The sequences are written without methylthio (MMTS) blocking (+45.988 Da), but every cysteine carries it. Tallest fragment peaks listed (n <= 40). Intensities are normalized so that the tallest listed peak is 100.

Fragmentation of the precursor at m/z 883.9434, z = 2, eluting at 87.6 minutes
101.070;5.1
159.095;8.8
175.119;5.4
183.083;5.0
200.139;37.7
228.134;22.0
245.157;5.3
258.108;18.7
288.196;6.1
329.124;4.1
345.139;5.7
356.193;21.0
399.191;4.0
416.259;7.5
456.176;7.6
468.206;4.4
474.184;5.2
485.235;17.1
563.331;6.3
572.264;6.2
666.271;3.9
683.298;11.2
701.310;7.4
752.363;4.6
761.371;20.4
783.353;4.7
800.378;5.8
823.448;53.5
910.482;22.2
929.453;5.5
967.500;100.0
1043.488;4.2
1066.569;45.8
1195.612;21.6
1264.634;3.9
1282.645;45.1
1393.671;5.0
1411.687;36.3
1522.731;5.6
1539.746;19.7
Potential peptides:
* NIQESEVGSPYFQLR - 0.99
Mods: none
Calculated monoisotopic mass: 1765.8635 Da
Precursor error: +4.9 ppm
Intensity explained: 91%
Protein match: Uncharacterized protein (POCTA_138.1.T1580072, A0A8S1YDL4)
Location: 74-88
Neutral mass: 1765.872 Da
Order taken from the database: N1-I2, P10-Y11, Q13-L14
Peak labels:
y8	967.500
y6	823.448
y9	1066.569
y11	1282.645
a2	200.139
y12	1411.687
y7	910.482
b2	228.134
y10	1195.612
b3	356.193
y13-18(2+)	761.371
y13	1539.746
internal QE	258.108
b4	485.235
b6-18	683.298
y3	416.259
b6	701.310
y4	563.331
b5	572.264
b7	800.378
internal QES	345.139
y13-17	1522.731
y1	175.119
internal QESE	474.184
immonium Q	101.070
y12-18	1393.671
b7-17	783.353
b4-17	468.206
y11-18	1264.634

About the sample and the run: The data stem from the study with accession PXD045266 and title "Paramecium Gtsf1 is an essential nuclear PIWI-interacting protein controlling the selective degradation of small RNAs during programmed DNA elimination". Species sampled: Paramecium triaurelia. Sample details: strain: 51; material: whole cells; time: about 1.5 h before onset of autogamy; extract: anti-FLAG immunoprecipitation. The sample was digested using trypsin. Spectra from LTQ Orbitrap Elite.